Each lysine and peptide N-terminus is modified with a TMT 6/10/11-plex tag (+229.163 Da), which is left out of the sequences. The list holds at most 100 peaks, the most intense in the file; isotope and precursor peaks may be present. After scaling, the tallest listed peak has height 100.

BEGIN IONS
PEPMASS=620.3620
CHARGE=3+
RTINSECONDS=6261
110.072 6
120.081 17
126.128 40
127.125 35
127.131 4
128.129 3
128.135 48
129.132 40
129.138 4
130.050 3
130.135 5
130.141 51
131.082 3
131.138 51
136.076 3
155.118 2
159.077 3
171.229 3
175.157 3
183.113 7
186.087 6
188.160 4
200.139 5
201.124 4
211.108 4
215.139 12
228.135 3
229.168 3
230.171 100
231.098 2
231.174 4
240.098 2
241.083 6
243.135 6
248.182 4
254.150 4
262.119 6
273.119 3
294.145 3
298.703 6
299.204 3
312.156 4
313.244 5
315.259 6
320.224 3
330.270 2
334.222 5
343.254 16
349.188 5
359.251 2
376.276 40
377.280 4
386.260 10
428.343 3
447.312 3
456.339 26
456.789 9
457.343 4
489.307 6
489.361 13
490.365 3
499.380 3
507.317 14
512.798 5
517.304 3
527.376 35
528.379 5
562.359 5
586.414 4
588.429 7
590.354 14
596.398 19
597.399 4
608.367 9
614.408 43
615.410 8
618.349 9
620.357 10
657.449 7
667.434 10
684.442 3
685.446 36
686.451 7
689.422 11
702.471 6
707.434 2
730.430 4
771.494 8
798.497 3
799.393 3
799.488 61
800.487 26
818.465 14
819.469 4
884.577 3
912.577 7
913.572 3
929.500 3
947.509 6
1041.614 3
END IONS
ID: LLASANLEEVT[Dehydrated]MK
Confidence in the match: leaning, 80%
Competing matches: LLASANLEE[Dehydrated]VTMK - doubtful, 5%
From protein: Protein DEK (DEK, P35659); Residues: 332-344
Fragment annotation, taking the likeliest candidate: 230.171 -> tag ion, 799.488 -> b6, 131.138 -> reporter ion, 130.141 -> reporter ion, 128.135 -> reporter ion, 614.408 -> b4, 129.132 -> reporter ion, 376.276 -> y1, 126.128 -> reporter ion, 685.446 -> b5, 127.125 -> reporter ion, 527.376 -> b3, 800.487 -> b6 iso1, 456.339 -> b2, 596.398 -> b4-H2O, 343.254 -> b1, 818.465 -> y5, 507.317 -> y2, 590.354 -> y3, 215.139 -> internal LE-CO, 689.422 -> y4, 667.434 -> b5-H2O, 771.494 -> a6, 615.410 -> b4 iso1, 183.113 -> internal VT[Dehydrated], 686.451 -> b5 iso1, 912.577 -> b7, 657.449 -> a5, 186.087 -> internal AN, 489.307 -> y2-H2O, 243.135 -> internal LE, 315.259 -> a1, 947.509 -> y6, 130.135 -> reporter ion, 528.379 -> b3 iso1, 200.139 -> internal NL-CO, 597.399 -> b4-H2O iso1, 231.174 -> tag ion iso1, 129.138 -> reporter ion, 586.414 -> a4, 377.280 -> y1 iso1, 457.343 -> b2 iso1, 127.131 -> reporter ion, 819.469 -> y5 iso1, 312.156 -> internal EVT[Dehydrated], 294.145 -> internal EVT[Dehydrated]-H2O, 128.129 -> reporter ion, 929.500 -> y6-H2O, 1041.614 -> b8, 131.082 -> internal AS-CO, 428.343 -> a2, 159.077 -> internal AS, 228.135 -> internal NL, 273.119 -> internal SAN, 884.577 -> a7, 499.380 -> a3, 155.118 -> internal VT[Dehydrated]-CO, 359.251 -> y1-NH3

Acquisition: The sample was prepared from Homo sapiens. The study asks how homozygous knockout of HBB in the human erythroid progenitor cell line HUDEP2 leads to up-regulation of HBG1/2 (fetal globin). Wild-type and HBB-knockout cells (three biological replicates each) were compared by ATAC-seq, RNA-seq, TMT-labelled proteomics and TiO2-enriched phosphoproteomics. Sample conditions: strain: HUDEP2; material: cells; mixed conditions: wild type and HBB knockout. Protease for the digest: trypsin. Instrument used: LTQ Orbitrap. Fragmentation used: HCD.